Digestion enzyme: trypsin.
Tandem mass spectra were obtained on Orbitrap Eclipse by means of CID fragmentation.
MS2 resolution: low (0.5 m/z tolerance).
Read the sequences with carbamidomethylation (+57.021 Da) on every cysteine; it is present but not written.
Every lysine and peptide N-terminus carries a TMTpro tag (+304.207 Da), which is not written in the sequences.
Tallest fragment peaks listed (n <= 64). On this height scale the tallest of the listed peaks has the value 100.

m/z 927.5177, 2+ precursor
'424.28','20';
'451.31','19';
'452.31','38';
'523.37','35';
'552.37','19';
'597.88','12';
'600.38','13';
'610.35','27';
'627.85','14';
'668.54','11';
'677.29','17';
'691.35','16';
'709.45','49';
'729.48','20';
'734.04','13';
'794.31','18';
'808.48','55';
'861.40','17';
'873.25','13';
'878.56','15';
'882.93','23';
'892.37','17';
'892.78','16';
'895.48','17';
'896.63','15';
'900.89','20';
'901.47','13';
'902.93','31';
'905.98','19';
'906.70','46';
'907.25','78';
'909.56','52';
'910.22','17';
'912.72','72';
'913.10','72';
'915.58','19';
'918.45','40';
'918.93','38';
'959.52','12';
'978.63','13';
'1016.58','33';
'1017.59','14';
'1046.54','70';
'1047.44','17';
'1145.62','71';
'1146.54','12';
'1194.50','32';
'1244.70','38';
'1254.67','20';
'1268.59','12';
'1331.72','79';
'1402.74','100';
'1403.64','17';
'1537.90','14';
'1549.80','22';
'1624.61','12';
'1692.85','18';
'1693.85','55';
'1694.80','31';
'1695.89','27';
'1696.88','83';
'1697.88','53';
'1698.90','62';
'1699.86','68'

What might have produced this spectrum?
FASVVSTEEVLAAAR (99%)

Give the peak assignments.
600.38 y6; 729.48 y7; 959.52 y9; 1046.54 y10; 1145.62 y11; 1244.70 y12; 1331.72 y13; 1402.74 y14; 452.31 b1; 523.37 b2; 610.35 b3; 709.45 b4; 808.48 b5; 895.48 b6; 1254.67 b9; 1537.90 b12; 691.35 b4-H2O; 978.63 b7-H2O; 424.28 a1; 918.45 precursor-H2O++; 1047.44 y10 iso1; 1146.54 y11 iso1; 1403.64 y14 iso1

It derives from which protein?
Isochorismatase (KY5_4524c, A0A291QD41), residues 180 to 194.